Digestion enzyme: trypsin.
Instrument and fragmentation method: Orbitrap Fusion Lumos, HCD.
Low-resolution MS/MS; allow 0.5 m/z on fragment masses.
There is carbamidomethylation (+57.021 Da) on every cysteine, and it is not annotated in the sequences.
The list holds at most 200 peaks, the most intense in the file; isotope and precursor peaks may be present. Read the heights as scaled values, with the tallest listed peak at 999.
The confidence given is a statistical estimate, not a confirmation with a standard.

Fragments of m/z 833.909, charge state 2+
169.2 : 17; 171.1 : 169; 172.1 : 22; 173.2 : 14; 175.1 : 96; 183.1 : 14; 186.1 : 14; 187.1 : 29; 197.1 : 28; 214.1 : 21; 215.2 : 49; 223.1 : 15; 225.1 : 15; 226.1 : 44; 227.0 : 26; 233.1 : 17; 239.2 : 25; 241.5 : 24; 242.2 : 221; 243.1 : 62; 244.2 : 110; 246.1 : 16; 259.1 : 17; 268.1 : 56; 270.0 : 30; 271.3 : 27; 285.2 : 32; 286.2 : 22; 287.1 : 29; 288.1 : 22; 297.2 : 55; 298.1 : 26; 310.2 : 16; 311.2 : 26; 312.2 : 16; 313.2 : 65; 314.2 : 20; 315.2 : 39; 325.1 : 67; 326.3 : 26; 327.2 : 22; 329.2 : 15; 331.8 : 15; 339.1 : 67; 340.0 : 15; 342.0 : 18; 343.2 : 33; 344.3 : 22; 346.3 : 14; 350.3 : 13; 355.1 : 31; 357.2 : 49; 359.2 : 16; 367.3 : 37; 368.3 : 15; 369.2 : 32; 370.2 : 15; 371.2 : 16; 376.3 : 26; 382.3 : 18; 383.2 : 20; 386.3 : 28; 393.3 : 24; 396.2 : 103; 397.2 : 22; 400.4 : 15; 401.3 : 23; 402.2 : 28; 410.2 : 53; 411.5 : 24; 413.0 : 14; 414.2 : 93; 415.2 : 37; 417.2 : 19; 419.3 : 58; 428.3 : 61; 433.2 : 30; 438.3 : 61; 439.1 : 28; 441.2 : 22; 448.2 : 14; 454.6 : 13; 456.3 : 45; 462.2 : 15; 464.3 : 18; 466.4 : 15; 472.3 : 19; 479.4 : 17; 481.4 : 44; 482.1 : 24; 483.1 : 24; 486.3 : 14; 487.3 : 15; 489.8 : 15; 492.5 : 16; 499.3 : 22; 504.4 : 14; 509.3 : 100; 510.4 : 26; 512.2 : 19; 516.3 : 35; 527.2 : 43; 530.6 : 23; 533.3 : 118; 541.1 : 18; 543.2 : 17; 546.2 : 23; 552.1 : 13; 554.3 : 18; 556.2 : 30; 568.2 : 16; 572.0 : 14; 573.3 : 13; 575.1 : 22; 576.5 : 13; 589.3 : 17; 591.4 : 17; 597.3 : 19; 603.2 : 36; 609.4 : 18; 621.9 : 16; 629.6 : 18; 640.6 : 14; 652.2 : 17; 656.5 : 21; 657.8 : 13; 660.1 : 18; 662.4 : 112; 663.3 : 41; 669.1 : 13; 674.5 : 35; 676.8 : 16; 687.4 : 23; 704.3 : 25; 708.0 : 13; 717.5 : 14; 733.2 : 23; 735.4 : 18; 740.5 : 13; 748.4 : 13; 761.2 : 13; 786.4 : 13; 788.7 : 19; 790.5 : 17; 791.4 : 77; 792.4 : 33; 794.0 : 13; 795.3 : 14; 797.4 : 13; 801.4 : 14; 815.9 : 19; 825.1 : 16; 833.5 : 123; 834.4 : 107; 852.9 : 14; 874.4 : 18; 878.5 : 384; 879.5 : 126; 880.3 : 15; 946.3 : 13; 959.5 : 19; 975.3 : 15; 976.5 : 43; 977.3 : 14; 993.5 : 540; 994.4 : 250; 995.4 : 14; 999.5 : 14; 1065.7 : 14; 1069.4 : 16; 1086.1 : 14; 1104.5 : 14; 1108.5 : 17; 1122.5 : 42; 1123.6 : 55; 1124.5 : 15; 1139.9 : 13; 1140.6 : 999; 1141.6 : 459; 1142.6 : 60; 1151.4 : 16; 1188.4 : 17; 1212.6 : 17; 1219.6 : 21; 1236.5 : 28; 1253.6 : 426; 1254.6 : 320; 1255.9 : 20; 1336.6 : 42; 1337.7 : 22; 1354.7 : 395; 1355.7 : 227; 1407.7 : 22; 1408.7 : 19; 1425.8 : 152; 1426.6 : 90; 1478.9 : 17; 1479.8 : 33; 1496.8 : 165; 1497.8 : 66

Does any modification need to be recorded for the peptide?
Modifications to report: none.

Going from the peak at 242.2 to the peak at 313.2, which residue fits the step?
The gap is 71.0, which matches alanine (A), residue mass 71.0.

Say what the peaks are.
171.1: b2, 175.1: y1, 242.2: b3, 285.2: a4, 313.2: b4, 386.3: a5, 396.2: b5-H2O, 397.2: b5-H2O iso1, 401.3: y3-H2O, 414.2: b5, 415.2: b5 iso1, 419.3: y3, 509.3: b6-H2O, 516.3: y4-NH3, 533.3: y4, 656.5: b7-H2O, 662.4: y5, 663.3: y5 iso1, 674.5: b7, 791.4: y6, 792.4: y6 iso1, 878.5: y7, 879.5: y7 iso1, 976.5: y8-NH3, 993.5: y8, 994.4: y8 iso1, 1122.5: y9-H2O, 1123.6: y9-NH3, 1124.5: y9-NH3 iso1, 1140.6: y9, 1141.6: y9 iso1, 1253.6: y10, 1254.6: y10 iso1, 1336.6: y11-H2O, 1354.7: y11, 1355.7: y11 iso1, 1407.7: y12-H2O, 1425.8: y12, 1426.6: y12 iso1, 1479.8: y13-NH3, 1496.8: y13, 1497.8: y13 iso1

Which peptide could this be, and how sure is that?
AVAATLFDSEENMIR
How sure: 99%

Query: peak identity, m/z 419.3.
You are looking at y3 at m/z 419.3, which corresponds to the last 3 residues (MIR), charge 1+.

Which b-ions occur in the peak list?
b2, b3, b4, b5 and b7.

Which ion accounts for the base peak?
The peak at m/z 1140.6 is assigned to y9, which represents the last 9 residues (FDSEENMIR), charge 1+.